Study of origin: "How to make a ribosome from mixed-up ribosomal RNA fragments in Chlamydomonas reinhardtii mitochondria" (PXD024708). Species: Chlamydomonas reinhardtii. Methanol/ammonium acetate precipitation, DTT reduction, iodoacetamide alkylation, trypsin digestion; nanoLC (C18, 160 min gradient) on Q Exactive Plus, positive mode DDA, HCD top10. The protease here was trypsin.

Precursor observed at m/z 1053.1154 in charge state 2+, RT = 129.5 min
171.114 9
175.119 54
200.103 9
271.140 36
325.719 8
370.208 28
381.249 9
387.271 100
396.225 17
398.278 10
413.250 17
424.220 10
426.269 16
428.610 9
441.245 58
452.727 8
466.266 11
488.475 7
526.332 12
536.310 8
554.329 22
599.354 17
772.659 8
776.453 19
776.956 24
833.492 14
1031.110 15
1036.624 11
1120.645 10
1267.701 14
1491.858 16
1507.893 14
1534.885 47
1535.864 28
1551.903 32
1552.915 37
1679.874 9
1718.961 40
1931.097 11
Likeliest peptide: AAQVALPAVFTAPIRPDIVR
Match probability: 90%
Competing matches: none found
Mods: none
Elemental formula: C97H161N27O25
Theoretical neutral mass: 2104.2157 Da
Matched intensity: 74%
Source protein: Large ribosomal subunit protein uL4 C-terminal domain-containing protein (CHLRE_09g397697v5, A8J0I0)
Residues whose order the peaks leave open: A1-Q3, P7-T11, A12-R15, P16-D17, I18-V19
Ion assignments:
171.114  int(VA)
175.119  y1
200.103  int(AQ)
271.140  b3
370.208  b4
381.249  int(VALP)
387.271  y3
413.250  a5
424.220  b5-NH3
441.245  b5
526.332  a6
554.329  b6
599.354  y5
776.453  y14^2
776.956  y14^2 13C
1036.624  y9
1120.645  y10-NH3
1534.885  y14-NH3
1551.903  y14
1552.915  y14 13C
1718.961  b17
1931.097  b19